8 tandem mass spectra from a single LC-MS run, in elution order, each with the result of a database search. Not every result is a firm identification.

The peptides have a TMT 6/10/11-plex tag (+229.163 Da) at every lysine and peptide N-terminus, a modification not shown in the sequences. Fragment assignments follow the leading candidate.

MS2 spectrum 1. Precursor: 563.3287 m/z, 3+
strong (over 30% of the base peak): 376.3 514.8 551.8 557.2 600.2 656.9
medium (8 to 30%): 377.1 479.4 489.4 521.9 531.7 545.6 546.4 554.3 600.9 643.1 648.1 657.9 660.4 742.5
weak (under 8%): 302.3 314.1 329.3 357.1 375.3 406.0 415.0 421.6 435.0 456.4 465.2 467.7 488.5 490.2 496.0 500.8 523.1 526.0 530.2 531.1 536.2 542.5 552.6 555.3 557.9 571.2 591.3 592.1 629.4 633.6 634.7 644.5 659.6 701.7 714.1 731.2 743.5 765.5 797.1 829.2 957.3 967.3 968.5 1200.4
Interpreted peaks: 376.3 (y1 +K) | 489.4 (y2 +I) | 546.4 (y3 +G) | 660.4 (y4 +N) | 629.4 (b4) | 742.5 (b5 +L) | 479.4 (b7(2+) +SQ) | 514.8 (b8(2+) +A) | 600.2 (b10(2+) +NG) | 656.9 (b11(2+) +I) | 591.3 (b10-18(2+)) | 648.1 (b11-18(2+)) | 557.2 (precursor-18(3+)) | 377.1 (y1 iso1) | 490.2 (y2 iso1) | 743.5 (b5 iso1)
Sequences that fit:
1) EQAALSQANGIK | confident
Monoisotopic mass: 1686.9670 Da | Error: -1.6 ppm

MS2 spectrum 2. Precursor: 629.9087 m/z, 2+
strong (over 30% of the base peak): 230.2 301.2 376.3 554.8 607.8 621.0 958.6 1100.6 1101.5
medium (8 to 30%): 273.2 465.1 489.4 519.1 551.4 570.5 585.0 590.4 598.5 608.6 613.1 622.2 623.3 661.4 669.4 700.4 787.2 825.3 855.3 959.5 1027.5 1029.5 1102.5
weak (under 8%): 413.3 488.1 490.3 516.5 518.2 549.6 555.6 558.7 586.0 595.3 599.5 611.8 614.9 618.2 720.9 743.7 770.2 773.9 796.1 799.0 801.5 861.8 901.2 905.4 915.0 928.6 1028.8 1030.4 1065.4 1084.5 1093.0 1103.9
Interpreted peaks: 376.3 (y1 +K) | 489.4 (y2 +I) | 590.4 (y3 +T) | 661.4 (y4 +A) | 958.6 (y7 +PSI) | 301.2 (b1 +A) | 598.5 (b4 +PSI) | 669.4 (b5 +A) | 273.2 (a1) | 621.0 (precursor-18(2+)) | 959.5 (y7 iso1)
Sequences that fit:
1) APSIATIK | leaning
2) APSLATLK | doubtful
The sequence fits with Ile and with Leu.

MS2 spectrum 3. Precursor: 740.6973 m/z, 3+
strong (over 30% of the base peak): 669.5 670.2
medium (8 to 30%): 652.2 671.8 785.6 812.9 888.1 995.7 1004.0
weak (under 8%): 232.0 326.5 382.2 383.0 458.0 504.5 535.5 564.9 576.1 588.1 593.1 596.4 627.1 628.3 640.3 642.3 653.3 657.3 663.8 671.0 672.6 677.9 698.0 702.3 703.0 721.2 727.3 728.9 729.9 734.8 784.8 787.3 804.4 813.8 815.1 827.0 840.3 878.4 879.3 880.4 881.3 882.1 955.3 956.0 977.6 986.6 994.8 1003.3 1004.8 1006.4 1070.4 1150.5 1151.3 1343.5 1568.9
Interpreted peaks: nothing assigned
Sequences that fit: unknown

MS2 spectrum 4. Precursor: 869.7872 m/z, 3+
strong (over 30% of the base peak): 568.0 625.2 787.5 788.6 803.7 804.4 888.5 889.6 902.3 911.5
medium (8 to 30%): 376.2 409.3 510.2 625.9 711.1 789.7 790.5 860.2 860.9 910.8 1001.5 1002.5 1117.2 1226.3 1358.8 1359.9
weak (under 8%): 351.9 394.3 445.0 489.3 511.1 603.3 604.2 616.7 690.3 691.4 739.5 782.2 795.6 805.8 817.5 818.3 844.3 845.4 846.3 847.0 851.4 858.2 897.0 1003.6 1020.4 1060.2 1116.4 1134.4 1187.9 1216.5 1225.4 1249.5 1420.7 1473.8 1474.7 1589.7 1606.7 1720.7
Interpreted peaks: 376.2 (y1 +K) | 489.3 (y2 +I) | 603.3 (y3 +N) | 690.3 (y4 +S) | 787.5 (y5 +P) | 394.3 (y5(2+)) | 888.5 (y6 +T) | 1358.8 (y11) | 1473.8 (y12 +D) | 351.9 (b2(2+) +KD) | 817.5 (b3 +D) | 409.3 (b3(2+)) | 510.2 (b5(2+) +SD) | 1134.4 (b6 +D) | 568.0 (b6(2+)) | 1249.5 (b7 +D) | 625.2 (b7(2+)) | 1420.7 (b10 +GGG) | 711.1 (b10(2+)) | 1606.7 (b11 +W) | 803.7 (b11(2+)) | 860.2 (b12(2+) +I) | 910.8 (b13(2+) +T) | 1060.2 (b16(2+) +PSN) | 1589.7 (b11-17) | 851.4 (b12-18(2+)) | 902.3 (b13-18(2+) or b13-17(2+)) | 1001.5 (y7 or b5-18) | 788.6 (y5 iso1) | 1359.9 (y11 iso1) | 1474.7 (y12 iso1)
Sequences that fit:
1) KDDSDDDGGGWITPSNIK | confident
Monoisotopic mass: 2606.3433 Da | Error: -1.3 ppm

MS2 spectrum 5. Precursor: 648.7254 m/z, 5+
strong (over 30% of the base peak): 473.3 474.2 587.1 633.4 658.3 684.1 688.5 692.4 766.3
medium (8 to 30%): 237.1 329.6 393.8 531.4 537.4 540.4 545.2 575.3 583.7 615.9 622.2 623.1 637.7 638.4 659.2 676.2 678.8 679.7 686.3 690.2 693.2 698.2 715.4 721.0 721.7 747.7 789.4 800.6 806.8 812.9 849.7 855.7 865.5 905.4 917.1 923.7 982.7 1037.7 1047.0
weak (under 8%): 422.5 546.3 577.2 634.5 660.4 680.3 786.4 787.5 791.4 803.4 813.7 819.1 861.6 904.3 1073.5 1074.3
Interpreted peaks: 473.3 (y2 +PK) | 237.1 (y2(2+)) | 540.4 (y8(2+)) | 583.7 (y9(2+) +S) | 633.4 (y10(2+) +V) | 855.7 (y14(2+)) | 545.2 (b3 +TDV) | 658.3 (b4 +I) | 1073.5 (b8) | 766.3 (b13(2+)) | 923.7 (b16(2+) +SEV) | 1037.7 (b18(2+) +EV) | 474.2 (y2 iso1) | 546.3 (b3 iso1) | 659.2 (b4 iso1)
Sequences that fit:
1) TDVIQGDDVADATSEVEVSSTSETTPK | fairly confident
Monoisotopic mass: 3238.5982 Da | Error: -2.3 ppm

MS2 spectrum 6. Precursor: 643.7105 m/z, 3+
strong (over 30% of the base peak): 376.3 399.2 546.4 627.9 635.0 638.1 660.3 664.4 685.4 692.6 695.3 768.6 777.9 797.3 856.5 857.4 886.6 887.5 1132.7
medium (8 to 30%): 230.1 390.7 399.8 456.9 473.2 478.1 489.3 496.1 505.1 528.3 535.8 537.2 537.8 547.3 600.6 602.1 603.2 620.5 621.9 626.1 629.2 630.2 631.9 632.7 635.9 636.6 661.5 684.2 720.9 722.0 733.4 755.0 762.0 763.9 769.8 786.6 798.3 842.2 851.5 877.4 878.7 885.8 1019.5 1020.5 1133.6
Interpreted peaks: 376.3 (y1 +K) | 489.3 (y2 +L) | 546.4 (y3 +G) | 660.3 (y4 +N) | 797.3 (y5 +H) | 399.2 (y5(2+)) | 537.8 (y7(2+) +YI) | 856.5 (b6) | 1019.5 (b7 +Y) | 1132.7 (b8 +I) | 692.6 (b10(2+) +HN) | 720.9 (b11(2+) +G) | 777.9 (b12(2+) +L) | 528.3 (y3-18) | 768.6 (b12-18(2+)) | 547.3 (y3 iso1) | 661.5 (y4 iso1) | 798.3 (y5 iso1) | 857.4 (b6 iso1) | 1020.5 (b7 iso1) | 1133.6 (b8 iso1)
Sequences that fit:
1) DVAILDYIHNGLK | fairly confident
Monoisotopic mass: 1928.1137 Da | Error: -2.1 ppm

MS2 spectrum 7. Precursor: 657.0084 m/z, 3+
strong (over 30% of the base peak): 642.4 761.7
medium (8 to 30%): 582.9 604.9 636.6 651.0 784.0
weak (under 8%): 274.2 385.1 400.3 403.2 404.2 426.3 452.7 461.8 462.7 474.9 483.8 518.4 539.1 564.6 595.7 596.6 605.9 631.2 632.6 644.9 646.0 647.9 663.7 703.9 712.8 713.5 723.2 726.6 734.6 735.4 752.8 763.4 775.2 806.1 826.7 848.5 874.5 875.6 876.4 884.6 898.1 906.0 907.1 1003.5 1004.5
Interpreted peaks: nothing assigned
Sequences that fit: unassigned

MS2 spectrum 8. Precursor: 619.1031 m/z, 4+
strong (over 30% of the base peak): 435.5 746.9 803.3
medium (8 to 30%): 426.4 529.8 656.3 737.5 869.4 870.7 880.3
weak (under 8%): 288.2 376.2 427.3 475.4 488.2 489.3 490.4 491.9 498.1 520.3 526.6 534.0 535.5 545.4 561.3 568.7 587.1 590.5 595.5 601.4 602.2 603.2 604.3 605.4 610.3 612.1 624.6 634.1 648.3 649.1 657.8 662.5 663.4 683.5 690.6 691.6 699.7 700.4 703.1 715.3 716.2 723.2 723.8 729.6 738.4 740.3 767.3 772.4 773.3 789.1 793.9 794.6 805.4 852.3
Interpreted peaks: 488.2 (y4) | 602.2 (y5 +N) | 772.4 (y7 +GL) | 869.4 (y8 +P) | 435.5 (y8(2+)) | 746.9 (b13(2+)) | 803.3 (b14(2+) +L) | 880.3 (b16(2+) +PG) | 737.5 (b13-18(2+)) | 426.4 (b2-18 or y8-18(2+)) | 603.2 (y5 iso1)
Sequences that fit:
1) VDAVLVTHPGADSLPGLNSLLR | fairly confident
Monoisotopic mass: 2472.3903 Da | Error: -2.8 ppm

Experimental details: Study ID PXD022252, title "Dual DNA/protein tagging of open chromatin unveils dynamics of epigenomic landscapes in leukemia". The origin of the sample is Homo sapiens. Sample details: material: nuclear lysate; extract: streptavidin enrichment of biotin-tagged chromatin proteins. Enzyme: trypsin. The spectra come from LTQ Orbitrap, and fragmentation was by CID. MS2 resolution: low (0.5 m/z tolerance).